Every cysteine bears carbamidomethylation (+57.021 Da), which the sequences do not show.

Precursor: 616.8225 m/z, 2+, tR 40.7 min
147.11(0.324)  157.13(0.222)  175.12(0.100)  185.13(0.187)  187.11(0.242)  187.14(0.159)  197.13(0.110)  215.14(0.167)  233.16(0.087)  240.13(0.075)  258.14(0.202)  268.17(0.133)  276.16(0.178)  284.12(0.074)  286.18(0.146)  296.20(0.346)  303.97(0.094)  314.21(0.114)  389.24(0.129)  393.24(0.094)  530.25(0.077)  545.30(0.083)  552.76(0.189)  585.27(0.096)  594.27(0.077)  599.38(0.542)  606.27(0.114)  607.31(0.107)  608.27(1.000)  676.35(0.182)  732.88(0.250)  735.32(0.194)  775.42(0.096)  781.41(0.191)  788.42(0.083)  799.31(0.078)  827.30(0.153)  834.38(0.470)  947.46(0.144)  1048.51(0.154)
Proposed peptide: ALTIVESEQDK 0.99
PTMs: none
Chemical formula: C52H89N13O21
Cleavages seen: 6 of 10
Taxon: Bos taurus
Observed mass: 1231.630 Da
Residues whose order the peaks leave open: A1-L2, S7-D10
Peak labels:
| m/z | ion |
|---|---|
| 147.11 | y1 |
| 157.13 | a2 |
| 185.13 | b2 |
| 268.17 | b3-H2O |
| 286.18 | b3 |
| 296.20 | TIV-H2O internal |
| 314.21 | TIV internal |
| 606.27 | y5 |
| 735.32 | y6 |
| 834.38 | y7 |
| 947.46 | y8 |
| 1048.51 | y9 |

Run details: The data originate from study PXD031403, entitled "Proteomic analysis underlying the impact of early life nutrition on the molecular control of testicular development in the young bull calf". Organism(s): Bos taurus. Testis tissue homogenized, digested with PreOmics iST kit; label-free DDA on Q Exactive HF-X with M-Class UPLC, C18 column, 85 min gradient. Sample details: material: testes parenchyma. Digestion enzyme: trypsin. Ion dissociation was performed by HCD.